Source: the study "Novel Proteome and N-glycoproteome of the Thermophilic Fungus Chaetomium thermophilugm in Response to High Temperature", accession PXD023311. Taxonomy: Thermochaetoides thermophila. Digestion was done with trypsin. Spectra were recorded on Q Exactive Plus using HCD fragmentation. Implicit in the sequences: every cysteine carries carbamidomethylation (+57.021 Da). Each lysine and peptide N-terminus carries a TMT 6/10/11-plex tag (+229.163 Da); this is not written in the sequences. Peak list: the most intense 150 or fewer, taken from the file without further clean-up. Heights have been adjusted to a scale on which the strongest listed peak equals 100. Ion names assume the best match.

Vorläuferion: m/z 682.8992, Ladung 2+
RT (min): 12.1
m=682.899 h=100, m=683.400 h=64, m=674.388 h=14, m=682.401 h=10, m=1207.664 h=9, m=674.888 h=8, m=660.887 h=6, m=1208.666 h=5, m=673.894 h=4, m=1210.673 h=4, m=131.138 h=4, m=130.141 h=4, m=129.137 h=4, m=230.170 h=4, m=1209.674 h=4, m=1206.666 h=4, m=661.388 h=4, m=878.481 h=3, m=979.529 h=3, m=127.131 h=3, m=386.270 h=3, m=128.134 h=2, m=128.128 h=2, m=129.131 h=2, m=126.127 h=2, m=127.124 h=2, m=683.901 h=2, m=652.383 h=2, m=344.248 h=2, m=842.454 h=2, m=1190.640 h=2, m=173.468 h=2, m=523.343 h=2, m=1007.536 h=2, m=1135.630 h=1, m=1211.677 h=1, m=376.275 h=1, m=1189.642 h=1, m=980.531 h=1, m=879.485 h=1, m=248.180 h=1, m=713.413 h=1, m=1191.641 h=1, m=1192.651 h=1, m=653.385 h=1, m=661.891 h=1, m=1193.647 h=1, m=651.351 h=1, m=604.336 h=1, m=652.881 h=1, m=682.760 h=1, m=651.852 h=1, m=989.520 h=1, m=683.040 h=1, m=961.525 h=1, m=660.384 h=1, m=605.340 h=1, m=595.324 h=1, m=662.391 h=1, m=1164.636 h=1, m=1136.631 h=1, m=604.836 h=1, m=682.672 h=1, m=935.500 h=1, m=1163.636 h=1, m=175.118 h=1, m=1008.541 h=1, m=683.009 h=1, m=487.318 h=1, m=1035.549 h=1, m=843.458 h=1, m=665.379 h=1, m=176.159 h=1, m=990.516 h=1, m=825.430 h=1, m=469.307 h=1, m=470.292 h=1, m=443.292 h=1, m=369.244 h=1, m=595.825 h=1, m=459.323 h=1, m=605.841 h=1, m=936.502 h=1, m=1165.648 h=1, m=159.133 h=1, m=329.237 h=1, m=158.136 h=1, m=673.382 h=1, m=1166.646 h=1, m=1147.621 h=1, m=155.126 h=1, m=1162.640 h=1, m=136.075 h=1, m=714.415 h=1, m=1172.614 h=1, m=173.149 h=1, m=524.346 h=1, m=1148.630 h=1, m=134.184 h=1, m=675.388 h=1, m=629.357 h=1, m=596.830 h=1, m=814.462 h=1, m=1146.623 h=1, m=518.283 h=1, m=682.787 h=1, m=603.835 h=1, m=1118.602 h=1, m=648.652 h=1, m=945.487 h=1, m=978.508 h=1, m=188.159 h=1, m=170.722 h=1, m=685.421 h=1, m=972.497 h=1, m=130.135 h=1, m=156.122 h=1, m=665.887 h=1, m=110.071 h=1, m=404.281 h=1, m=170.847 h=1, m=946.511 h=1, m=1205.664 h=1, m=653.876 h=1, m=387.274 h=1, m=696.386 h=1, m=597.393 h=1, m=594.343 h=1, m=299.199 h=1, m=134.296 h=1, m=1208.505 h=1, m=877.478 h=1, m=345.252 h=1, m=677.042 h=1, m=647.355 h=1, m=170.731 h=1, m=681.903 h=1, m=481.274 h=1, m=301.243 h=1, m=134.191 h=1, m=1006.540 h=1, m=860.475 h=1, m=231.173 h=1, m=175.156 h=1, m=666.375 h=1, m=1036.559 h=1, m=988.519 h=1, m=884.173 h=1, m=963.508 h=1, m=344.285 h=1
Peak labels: {"126.127": "tag reporter", "127.124": "tag reporter", "127.131": "tag reporter", "128.128": "tag reporter", "128.134": "tag reporter", "129.131": "tag reporter", "129.137": "tag reporter", "130.135": "tag reporter", "130.141": "tag reporter", "131.138": "tag reporter", "230.170": "tag ion", "231.173": "tag ion+i", "376.275": "y1", "386.270": "b1", "387.274": "b1+i", "459.323": "a2", "469.307": "b2-18", "470.292": "b2-17", "487.318": "b2", "523.343": "y2", "524.346": "y2+i", "652.383": "y3", "653.385": "y3+i", "673.894": "precursor-18^2", "674.388": "precursor-17^2", "674.888": "precursor-17^2+i", "675.388": "precursor-17^2+2i", "682.899": "precursor^2", "683.400": "precursor^2+i", "683.901": "precursor^2+2i", "685.421": "a4", "696.386": "b4-17", "713.413": "b4", "714.415": "b4+i", "814.462": "a5", "825.430": "b5-17", "842.454": "b5", "843.458": "b5+i", "860.475": "y5-18", "878.481": "y5", "879.485": "y5+i", "961.525": "y6-18", "972.497": "b6-17", "979.529": "y6", "980.531": "y6+i", "989.520": "b6", "990.516": "b6+i"}
Hits: {"RTPEEFK": "high, 95%"}
Theoretical neutral mass: 1363.7865 Da
Share of listed intensity explained: 73%
Cleavages seen: 5 of 6
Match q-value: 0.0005
Organism: Chaetomium thermophilum